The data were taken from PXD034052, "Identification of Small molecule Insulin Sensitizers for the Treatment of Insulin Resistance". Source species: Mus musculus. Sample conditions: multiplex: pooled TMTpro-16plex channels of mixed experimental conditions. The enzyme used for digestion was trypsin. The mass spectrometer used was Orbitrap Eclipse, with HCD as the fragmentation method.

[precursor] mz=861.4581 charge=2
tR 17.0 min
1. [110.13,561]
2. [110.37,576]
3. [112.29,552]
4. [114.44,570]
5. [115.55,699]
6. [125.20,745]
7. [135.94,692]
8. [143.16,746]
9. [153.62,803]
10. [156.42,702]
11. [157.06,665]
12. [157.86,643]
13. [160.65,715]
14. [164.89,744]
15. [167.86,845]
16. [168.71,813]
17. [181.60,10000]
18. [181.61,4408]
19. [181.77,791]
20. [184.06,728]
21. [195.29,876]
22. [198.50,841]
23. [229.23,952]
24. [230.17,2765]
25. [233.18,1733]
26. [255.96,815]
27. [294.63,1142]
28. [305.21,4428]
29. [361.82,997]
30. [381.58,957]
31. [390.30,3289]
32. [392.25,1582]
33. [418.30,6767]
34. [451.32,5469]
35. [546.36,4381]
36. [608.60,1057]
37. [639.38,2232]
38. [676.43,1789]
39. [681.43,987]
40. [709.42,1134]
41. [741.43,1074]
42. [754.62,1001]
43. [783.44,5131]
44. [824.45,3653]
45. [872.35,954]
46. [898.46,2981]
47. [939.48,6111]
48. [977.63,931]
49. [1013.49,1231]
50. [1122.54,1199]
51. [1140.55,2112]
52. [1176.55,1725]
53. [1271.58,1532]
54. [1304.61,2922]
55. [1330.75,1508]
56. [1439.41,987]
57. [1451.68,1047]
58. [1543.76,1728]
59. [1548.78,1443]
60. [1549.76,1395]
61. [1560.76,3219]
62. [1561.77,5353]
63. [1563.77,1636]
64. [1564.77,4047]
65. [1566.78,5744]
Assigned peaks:
- y1, 451.32
- y3, 639.38
- y5, 783.44
- y6, 898.46
- y7, 1013.49
- y8, 1176.55
- y9, 1304.61
- b1, 418.30
- b2, 546.36
- b3, 709.42
- b4, 824.45
- b5, 939.48
- b8, 1140.55
- b9, 1271.58
- b8-H2O, 1122.54
- a1, 390.30
- a3, 681.43
- whole tag, 305.21
Possible sequences:
- [TMTpro]-LQYDDGSGMK[TMTpro]	99%
Modified residues: a TMTpro tag on the N-terminus and a TMTpro tag on K10
Molecular formula: C62[13C]14H122N14[15N]4O24S
Backbone bonds with an ion: 8 of 9
Protein: DNA damage-binding protein 1 (Ddb1, Q3U1J4)
Protein's organism: Mus musculus
Neutral mass: 1720.902 Da
Termini: one end was not made by the enzyme
Residues whose order the peaks leave open: G6-S7